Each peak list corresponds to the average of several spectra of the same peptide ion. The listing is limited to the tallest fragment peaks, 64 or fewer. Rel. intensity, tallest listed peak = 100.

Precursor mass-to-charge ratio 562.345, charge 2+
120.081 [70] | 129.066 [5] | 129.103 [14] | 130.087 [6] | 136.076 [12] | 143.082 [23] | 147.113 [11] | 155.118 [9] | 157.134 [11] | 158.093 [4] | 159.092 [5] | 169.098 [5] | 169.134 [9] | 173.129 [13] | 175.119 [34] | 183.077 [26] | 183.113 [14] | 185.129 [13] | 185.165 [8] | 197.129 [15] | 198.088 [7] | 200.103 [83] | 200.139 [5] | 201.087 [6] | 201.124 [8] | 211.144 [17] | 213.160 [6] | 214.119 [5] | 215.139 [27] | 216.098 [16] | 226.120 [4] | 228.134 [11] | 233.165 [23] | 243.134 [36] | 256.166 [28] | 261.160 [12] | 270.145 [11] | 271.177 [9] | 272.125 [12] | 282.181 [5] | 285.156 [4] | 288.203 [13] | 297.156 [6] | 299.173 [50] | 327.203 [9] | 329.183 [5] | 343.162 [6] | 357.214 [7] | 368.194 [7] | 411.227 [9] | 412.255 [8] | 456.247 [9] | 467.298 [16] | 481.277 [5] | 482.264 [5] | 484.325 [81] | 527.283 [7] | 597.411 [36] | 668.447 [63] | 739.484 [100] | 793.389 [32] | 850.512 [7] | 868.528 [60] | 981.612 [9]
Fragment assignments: [(175.12, "y1 +R"), (288.20, "y2 +L"), (484.33, "y4 +PV"), (597.41, "y5 +L"), (668.45, "y6 +A"), (739.48, "y7 +A"), (868.53, "y8 +E"), (981.61, "y9 +L"), (143.08, "b2 +AA"), (256.17, "b3 +L"), (456.25, "b5 +EA"), (527.28, "b6 +A"), (158.09, "y1-NH3"), (271.18, "y2-NH3"), (467.30, "y4-NH3"), (850.51, "y8-H2O"), (157.13, "internal-AL-CO"), (169.13, "internal-PV-CO"), (183.08, "internal-EA-H2O"), (185.13, "internal-AL"), (185.17, "internal-VL-CO"), (197.13, "internal-PV"), (201.09, "internal-EA"), (211.14, "internal-LP"), (213.16, "internal-VL"), (215.14, "internal-LE-CO"), (243.13, "internal-LE"), (272.13, "internal-EAA"), (282.18, "internal-ALP")]
Peptide call: AALEAALPVLR, secure
Modified residues: none; Intensity explained: 58%; Bonds covered: 8 of 10; From protein: Flagellar hook-length control protein (fliK, P52614); Position in protein: 295-305; Organism: Escherichia coli; Order not shown by the fragments: P8-V9

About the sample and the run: Organism: Escherichia coli. Frag. method: HCD.